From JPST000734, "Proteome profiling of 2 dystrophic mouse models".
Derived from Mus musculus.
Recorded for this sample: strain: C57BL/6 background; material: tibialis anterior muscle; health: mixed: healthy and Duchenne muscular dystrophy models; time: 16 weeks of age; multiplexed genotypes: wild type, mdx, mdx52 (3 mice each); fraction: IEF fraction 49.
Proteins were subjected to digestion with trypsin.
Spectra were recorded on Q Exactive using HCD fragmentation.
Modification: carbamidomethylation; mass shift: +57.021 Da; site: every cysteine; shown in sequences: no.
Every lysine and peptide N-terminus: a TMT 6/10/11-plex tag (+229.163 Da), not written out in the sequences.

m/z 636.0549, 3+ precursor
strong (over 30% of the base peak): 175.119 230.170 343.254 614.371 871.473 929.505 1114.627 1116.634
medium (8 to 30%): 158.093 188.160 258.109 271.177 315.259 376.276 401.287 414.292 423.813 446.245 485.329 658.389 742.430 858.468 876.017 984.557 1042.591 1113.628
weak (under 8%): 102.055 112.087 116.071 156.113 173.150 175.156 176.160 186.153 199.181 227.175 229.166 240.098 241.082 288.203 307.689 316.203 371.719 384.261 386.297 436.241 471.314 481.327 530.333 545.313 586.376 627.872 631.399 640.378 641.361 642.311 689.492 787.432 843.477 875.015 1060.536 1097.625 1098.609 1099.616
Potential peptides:
- TDVLSAEDIKK | 85%
Elemental formula: C76[13C]12H151N16[15N]3O26; Mass error: +2.0 ppm; Intensity explained: 20%; Bonds covered: 5 of 10; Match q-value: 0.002; Species: Mus musculus; Residues the ladder does not order: T1-D2, L4-E7, I9-K10
Ion assignments: immonium E at 102.055, tag ion at 230.170, y1 at 376.276, y3²⁺ at 423.813, b2 at 446.245, y4²⁺ at 481.327, b3 at 545.313, b8 at 1060.536